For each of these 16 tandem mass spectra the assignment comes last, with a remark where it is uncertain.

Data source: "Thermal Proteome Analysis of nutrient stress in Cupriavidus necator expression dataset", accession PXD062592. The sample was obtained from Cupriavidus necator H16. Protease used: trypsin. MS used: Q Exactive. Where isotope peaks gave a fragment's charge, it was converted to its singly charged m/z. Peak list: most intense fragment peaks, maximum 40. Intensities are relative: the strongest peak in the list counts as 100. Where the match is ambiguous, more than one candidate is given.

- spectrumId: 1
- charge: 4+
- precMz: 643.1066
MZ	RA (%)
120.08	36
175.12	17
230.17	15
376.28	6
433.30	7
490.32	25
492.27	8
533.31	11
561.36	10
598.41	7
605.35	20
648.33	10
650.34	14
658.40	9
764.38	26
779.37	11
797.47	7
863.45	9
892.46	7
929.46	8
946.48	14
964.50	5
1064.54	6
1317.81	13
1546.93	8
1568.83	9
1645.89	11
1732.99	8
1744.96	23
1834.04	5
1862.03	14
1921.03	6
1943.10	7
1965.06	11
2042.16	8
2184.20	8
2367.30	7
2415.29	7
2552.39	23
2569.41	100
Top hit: unidentified

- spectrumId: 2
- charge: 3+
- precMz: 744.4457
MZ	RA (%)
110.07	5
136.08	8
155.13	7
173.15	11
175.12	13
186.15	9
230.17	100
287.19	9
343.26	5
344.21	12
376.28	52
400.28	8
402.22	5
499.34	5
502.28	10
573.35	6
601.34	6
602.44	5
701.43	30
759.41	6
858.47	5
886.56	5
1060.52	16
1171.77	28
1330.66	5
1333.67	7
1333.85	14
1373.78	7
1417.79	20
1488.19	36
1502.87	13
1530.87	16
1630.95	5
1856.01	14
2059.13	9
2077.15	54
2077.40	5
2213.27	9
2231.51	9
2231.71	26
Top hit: (tmt)-GTNVTGVSDK(tmt)LPLDK(tmt) (99%)
Peak labels:
376.28	y1
701.43	y4
1171.77	y6
1417.79	b10
1060.52	b9
1530.87	b11
1856.01	b14
1502.87	a11
502.28	b3
601.34	b4
573.35	a4
759.41	b6
1630.95	y11
858.47	b7

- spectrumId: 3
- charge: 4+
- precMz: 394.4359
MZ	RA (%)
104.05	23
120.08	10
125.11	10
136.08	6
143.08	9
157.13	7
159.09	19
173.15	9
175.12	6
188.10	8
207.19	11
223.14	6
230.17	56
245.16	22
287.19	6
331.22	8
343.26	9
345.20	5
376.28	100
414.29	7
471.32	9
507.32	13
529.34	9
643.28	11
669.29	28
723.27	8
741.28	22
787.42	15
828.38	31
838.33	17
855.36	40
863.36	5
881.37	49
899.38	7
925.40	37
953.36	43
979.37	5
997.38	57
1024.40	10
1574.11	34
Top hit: (tmt)-TWDDPDAMK(tmt), carrying a calcium ion in place of two protons (+37.947 Da) at an undetermined site (90%)
Peak labels:
376.28	y1
997.38	b6
230.17	whole tag
925.40	y6-H2O
828.38	y5
104.05	imm. M
159.09	imm. W
507.32	y2
331.22	b1
979.37	b6-H2O

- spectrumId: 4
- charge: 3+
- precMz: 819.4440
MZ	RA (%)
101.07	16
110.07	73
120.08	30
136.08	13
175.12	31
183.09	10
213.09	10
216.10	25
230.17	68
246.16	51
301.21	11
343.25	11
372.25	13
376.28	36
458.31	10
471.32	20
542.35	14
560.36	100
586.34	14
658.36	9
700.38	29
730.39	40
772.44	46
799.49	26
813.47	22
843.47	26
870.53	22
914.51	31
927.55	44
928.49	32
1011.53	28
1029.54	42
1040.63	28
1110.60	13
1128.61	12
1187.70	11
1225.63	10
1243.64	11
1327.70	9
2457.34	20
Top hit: (tmt)-LQDGGLDTVDANLALGQAIDAR via the M+1 peak (90%)
Peak labels:
230.17	whole tag
246.16	y2
1029.54	b8
730.39	y7
928.49	b7
914.51	y9
175.12	y1
700.38	b5
1011.53	b8-H2O
843.47	y8
813.47	b6
471.32	b2
101.07	imm. Q
586.34	b3
1110.60	b9-H2O
1128.61	b9
343.25	b1
1243.64	b10
1225.63	b10-H2O
1327.70	y13

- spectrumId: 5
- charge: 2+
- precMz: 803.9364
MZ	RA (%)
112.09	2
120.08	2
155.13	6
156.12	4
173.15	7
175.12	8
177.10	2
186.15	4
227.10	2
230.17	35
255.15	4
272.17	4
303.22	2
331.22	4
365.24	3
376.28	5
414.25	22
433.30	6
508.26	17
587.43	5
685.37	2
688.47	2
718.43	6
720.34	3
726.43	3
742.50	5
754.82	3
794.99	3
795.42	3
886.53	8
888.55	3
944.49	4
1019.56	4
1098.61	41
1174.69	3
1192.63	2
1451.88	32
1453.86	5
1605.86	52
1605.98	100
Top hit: (tmt)-YDPDK(tmt)DAAPR via the M+1 peak (99%)
Peak labels:
1605.86	p
1098.61	y8
230.17	whole tag
414.25	y4
508.26	b2
886.53	y6
175.12	y1
255.15	y2-NH3
272.17	y2
720.34	b4
365.24	a1
685.37	internal-DPDK(tmt)
1192.63	b6
112.09	imm. R-NH3

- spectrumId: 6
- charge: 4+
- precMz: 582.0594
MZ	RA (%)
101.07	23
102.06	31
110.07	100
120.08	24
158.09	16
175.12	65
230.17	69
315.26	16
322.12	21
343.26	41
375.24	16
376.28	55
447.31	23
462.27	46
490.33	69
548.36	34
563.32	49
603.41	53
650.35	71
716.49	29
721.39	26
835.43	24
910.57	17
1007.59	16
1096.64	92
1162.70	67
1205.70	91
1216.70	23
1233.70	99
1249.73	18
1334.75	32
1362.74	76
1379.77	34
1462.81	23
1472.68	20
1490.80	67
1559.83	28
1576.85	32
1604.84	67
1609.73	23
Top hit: (tmt)-IFILH(cam)ADHEQNASTSTVR (75%) / something else (25%)
Peak labels:
110.07	imm. H
1233.70	b8
1096.64	b7
1205.70	a8
1362.74	b9
650.35	y6
490.33	b2
230.17	whole tag
1490.80	b10
1604.84	b11
175.12	y1
603.41	b3
563.32	y5
462.27	y4
343.26	b1
1576.85	a11
1334.75	a9
102.06	imm. E
716.49	b4
721.39	y7
120.08	imm. F
835.43	y8
1609.73	y14
1462.81	a10
101.07	imm. Q
910.57	b5
375.24	y3
315.26	a1
158.09	y1-NH3

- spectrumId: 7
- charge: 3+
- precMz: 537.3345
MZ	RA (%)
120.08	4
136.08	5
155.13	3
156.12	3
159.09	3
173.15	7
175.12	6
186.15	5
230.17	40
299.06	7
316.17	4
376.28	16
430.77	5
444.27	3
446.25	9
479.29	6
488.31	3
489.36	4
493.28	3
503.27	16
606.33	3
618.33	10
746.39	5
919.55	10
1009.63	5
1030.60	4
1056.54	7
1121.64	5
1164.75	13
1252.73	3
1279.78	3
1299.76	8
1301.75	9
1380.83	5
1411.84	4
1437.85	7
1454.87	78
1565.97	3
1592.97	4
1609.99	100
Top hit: (tmt)-TDGK(tmt)FNIK(tmt) (99%)
Peak labels:
1609.99	p
230.17	whole tag
376.28	y1
503.27	b3
1164.75	y6
446.25	b2
1121.64	b6
120.08	imm. F
489.36	y2
1279.78	y7

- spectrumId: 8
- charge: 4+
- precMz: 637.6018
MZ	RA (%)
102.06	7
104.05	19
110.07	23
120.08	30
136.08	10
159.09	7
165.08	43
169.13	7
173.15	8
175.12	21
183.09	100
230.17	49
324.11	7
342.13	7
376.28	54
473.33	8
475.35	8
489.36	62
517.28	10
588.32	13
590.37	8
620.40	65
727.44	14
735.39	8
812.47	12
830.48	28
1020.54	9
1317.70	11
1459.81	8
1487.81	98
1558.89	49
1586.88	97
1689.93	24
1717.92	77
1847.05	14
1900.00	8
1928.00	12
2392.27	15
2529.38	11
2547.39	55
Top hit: (tmt)-TGEAFERPVTLGVMH(cam)M(ox)LK(tmt) (65%) / (tmt)-TGEAFERPVTLGVM(ox)H(cam)MLK(tmt) (10%) / something else (25%)
The site of the modification is ambiguous.
Peak labels, assuming the first:
1487.81	b12
1586.88	b13
1717.92	b14
489.36	y2
2547.39	p
376.28	y1
1558.89	a13
230.17	whole tag
120.08	imm. F
830.48	y4
1689.93	a14
110.07	imm. H
104.05	imm. M
588.32	b4
812.47	y4-H2O
1317.70	b10
517.28	b3
1020.54	b7
735.39	b5
1459.81	a12
102.06	imm. E
342.13	internal-H(cam)M(ox)

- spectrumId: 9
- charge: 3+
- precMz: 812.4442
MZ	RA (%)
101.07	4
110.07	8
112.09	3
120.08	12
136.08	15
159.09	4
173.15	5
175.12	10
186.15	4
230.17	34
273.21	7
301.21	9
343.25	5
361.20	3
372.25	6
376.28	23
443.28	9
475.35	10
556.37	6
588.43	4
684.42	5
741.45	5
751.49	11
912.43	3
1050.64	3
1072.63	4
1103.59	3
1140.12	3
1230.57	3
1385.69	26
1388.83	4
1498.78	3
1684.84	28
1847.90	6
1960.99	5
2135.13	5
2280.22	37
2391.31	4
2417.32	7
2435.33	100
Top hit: (tmt)-AAALQGYATATDLADYLVK(tmt), carrying a sodium ion in place of a proton (+21.982 Da) at an undetermined site (90%)
Peak labels:
2435.33	p
230.17	whole tag
1684.84	b15
1385.69	b12
376.28	y1
136.08	imm. Y
751.49	y4
475.35	y2
301.21	b1
443.28	b3
273.21	a1
556.37	b4
372.25	b2
1847.90	b16
741.45	b6
2135.13	y18
1960.99	b17
684.42	b5
588.43	y3
101.07	imm. Q
1498.78	b13
1050.64	y7

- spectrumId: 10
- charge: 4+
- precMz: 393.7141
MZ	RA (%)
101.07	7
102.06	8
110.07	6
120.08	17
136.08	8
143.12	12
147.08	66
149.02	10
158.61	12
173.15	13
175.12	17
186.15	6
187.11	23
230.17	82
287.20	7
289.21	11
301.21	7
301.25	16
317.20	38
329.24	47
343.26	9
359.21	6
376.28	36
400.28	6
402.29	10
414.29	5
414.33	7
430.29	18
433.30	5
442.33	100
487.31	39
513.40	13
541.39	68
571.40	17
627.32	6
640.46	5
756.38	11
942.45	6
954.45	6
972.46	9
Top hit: (tmt)-SLGIADGSVEK(tmt) and a calcium ion in place of two protons (+37.947 Da), position not fixed by the fragments (90%)
Peak labels:
230.17	whole tag
487.31	b3
317.20	b1
376.28	y1
430.29	b2
289.21	a1
402.29	a2
972.46	y7
954.45	y7-H2O

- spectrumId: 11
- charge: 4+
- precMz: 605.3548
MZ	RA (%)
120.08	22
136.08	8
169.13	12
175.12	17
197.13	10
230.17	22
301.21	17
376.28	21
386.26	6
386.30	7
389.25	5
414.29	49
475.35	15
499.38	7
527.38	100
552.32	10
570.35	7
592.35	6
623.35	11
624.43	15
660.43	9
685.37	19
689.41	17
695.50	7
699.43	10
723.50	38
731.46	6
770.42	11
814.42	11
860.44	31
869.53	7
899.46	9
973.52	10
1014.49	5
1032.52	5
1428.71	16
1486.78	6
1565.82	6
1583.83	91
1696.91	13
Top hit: (tmt)-VLEQVAFSQVQIGVPSEK(tmt) via the M+2 peak (90%)
Peak labels:
230.17	whole tag
120.08	imm. F
376.28	y1
689.41	y4
699.43	b4
869.53	b6
592.35	y3

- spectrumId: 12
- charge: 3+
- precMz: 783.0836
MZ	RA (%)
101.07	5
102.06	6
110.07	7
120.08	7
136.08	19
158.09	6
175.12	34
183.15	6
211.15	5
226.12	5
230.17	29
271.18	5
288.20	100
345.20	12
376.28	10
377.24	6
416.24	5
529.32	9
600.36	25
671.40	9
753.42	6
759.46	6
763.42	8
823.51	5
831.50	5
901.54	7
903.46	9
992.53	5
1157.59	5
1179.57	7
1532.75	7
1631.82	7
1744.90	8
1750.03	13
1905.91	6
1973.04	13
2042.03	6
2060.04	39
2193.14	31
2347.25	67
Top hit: (tmt)-DALAALEEDQPQVLISDIR with a sodium ion in place of a proton (+21.982 Da) (unlocalised) (90%)
Peak labels:
288.20	y2
2347.25	p
2060.04	b17
175.12	y1
230.17	whole tag
600.36	b4
345.20	b1
671.40	b5
529.32	b3
1744.90	b14
1631.82	b13
1179.57	b9
1532.75	b12
102.06	imm. E
158.09	y1-NH3
2042.03	b17-H2O
416.24	b2
271.18	y2-NH3
226.12	internal-QP
101.07	imm. Q

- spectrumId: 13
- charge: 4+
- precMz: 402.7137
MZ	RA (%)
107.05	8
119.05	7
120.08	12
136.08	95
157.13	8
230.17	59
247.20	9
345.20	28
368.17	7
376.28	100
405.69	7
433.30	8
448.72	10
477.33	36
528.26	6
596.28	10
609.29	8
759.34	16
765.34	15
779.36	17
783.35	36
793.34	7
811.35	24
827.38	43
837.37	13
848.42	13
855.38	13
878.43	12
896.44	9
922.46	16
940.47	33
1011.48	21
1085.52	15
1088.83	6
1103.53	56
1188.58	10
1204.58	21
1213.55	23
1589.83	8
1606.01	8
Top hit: (tmt)-DGSINTLYTK(tmt) and a calcium ion in place of two protons (+37.947 Da), position not fixed by the fragments (40%) / something else (60%)
Peak labels:
376.28	y1
136.08	imm. Y
230.17	whole tag
827.38	a6
477.33	y2
837.37	b6-H2O
855.38	b6

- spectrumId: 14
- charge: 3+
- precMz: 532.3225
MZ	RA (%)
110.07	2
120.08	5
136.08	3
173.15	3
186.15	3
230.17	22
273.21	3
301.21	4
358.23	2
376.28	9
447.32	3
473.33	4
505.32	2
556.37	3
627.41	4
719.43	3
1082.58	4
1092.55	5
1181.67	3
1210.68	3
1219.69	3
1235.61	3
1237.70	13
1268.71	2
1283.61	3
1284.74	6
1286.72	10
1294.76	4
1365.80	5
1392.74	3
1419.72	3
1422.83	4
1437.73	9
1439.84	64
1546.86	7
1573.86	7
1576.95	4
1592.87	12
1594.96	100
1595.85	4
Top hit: (tmt)-ALAAALSQIEK(tmt) + a sodium ion in place of a proton (+21.982 Da) (site open) (40%) / something else (60%)
Peak labels:
1594.96	p
230.17	whole tag
376.28	y1
301.21	b1
1294.76	y10
627.41	b5
556.37	b4
1181.67	y9
273.21	a1
1219.69	b10

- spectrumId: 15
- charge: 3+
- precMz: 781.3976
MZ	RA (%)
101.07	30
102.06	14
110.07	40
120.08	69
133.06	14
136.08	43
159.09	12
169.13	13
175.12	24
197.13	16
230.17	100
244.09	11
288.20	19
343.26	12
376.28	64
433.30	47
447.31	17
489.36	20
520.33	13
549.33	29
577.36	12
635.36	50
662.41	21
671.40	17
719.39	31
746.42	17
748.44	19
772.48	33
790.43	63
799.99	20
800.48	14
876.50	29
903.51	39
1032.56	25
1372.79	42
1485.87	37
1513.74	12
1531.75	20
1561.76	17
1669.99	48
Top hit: (tmt)-FLNDAIEC(cam)DVDAISDGK(tmt) via the M+2 peak (50%) / (tmt)-FLNDAIEC(cam)DVDALSDGK(tmt) via the M+2 peak (50%)
The I/L forms fit the peaks equally well.
Peak labels, assuming the first:
230.17	whole tag
120.08	imm. F
376.28	y1
790.43	b5
635.36	y4
433.30	y2
903.51	b6
719.39	b4
1032.56	b7
748.44	y5
102.06	imm. E

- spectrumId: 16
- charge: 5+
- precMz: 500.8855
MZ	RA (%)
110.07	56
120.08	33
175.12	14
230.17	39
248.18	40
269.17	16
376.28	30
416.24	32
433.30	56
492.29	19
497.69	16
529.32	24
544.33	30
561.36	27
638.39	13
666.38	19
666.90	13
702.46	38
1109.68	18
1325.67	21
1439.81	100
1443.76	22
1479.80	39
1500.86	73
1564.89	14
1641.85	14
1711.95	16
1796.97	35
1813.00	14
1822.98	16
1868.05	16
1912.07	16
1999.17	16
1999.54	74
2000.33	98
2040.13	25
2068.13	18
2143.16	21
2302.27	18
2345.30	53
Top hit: (tmt)-K(tmt)DLLEANAQIFTVQGK(tmt) with a calcium ion in place of two protons (+37.947 Da); the site is not settled (40%) / something else (60%)
Peak labels:
433.30	y2
1479.80	b9
230.17	whole tag
702.46	b2
120.08	imm. F
544.33	y3-NH3
376.28	y1
561.36	y3
2040.13	a14
2068.13	b14
1822.98	b12-H2O